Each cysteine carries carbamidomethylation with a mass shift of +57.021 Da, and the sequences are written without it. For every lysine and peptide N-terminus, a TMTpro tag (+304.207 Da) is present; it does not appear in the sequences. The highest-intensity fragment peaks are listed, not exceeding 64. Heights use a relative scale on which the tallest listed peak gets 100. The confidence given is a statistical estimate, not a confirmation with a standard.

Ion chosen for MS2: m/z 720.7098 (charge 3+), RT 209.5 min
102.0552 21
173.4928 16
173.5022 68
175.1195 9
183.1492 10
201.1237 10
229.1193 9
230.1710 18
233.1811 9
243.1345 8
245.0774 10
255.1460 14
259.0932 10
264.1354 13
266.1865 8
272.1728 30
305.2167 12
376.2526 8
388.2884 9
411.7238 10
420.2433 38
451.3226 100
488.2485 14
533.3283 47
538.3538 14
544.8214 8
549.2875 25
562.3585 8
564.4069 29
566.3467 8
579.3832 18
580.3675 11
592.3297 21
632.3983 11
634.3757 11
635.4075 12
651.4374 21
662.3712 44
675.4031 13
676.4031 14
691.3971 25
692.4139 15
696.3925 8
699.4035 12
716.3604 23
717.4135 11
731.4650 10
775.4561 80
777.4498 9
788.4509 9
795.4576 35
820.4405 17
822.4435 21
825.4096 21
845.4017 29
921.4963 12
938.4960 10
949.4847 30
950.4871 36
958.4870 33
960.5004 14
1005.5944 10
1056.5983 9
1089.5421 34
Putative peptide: DLPSAGDEILEVESEPR - fairly confident
Modifications: only the fixed ones
Molecular formula: C86[13C]7H151N21[15N]2O35
Calculated monoisotopic mass: 2159.0918 Da
Precursor mass error: +7.3 ppm
Share of listed intensity explained: 27%
Bond coverage: 12 of 16
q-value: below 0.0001
Precursor neutral mass: 2159.108 Da
Fragment ions: [(533.33, "b2"), (420.24, "b1"), (1089.54, "b8"), (958.49, "y8"), (272.17, "y2"), (845.40, "y7"), (716.36, "y6"), (102.06, "imm(E)"), (255.15, "y2-NH3"), (960.50, "b7"), (488.25, "y4"), (699.40, "b4-H2O"), (305.22, "intact tag"), (717.41, "b4"), (788.45, "b5"), (175.12, "y1")]
Likely interfering peptide: ASEVEEILDGNDEK [z=3] - y1 451.32, y2 580.37, b3 592.33, b4 691.40, b5 820.44, b6 949.48

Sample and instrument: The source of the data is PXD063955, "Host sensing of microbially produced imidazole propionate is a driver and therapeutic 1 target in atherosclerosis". The sample originates from Mus musculus. The proteins underwent trypsin digestion. Spectra were acquired by HCD fragmentation; the instrument was Orbitrap Fusion.